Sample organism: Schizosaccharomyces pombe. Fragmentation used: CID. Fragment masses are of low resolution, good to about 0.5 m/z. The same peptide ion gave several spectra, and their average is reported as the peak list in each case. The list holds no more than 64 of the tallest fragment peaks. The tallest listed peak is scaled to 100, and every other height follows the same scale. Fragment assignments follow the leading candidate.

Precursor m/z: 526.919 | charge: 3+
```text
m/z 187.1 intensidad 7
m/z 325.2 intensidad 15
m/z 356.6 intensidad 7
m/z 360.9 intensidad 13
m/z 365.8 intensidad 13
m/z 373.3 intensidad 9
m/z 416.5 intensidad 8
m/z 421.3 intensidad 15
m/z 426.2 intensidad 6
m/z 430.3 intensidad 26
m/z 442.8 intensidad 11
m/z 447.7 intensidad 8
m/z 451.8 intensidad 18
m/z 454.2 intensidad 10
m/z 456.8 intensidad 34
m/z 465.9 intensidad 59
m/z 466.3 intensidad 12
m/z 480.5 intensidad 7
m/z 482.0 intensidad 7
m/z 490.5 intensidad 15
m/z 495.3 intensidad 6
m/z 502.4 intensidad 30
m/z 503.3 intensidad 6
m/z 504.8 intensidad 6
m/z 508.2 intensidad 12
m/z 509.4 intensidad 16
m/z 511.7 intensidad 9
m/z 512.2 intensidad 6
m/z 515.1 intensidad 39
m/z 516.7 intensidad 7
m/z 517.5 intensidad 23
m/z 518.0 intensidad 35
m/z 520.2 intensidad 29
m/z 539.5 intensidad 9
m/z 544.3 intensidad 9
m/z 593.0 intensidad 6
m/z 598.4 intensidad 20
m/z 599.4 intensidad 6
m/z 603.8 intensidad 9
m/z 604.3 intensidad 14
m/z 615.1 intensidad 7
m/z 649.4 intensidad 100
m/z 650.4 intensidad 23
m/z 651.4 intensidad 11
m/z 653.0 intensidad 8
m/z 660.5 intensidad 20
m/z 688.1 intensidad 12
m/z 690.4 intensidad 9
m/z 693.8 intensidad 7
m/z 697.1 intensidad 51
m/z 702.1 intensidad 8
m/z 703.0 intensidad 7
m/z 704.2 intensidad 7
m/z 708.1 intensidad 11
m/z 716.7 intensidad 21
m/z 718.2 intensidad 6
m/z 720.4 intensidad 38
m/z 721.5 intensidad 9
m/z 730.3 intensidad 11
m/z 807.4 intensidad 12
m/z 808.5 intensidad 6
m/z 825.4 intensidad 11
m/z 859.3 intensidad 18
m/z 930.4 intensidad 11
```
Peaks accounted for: 373.3 (y3 +LLK), 502.4 (y4 +E), 649.4 (y5 +F), 325.2 (y5++), 720.4 (y6 +A), 360.9 (y6++), 511.7 (y9++ +GDE), 593.0 (y10++ +Y), 697.1 (y12++ +AH), 508.2 (y13+++ +E), 187.1 (b2 +GE), 615.1 (b6), 730.3 (b7 +D), 365.8 (b7++), 859.3 (b8 +E), 430.3 (b8++), 930.4 (b9 +A), 465.9 (b9++), 539.5 (b10++ +F), 603.8 (b11++ +E), 660.5 (b12++ +L), 716.7 (b13++ +L), 356.6 (b7-H2O++), 421.3 (b8-H2O++), 456.8 (b9-H2O++), 503.3 (y4 isotope), 650.4 (y5 isotope), 721.5 (y6 isotope)
Sequences that fit:
1. GEAHYGDEAFELLK: 99%
Modified residues: none
Formula: C71H103N17O24
Explained intensity: 57%
Protein's organism: Schizosaccharomyces pombe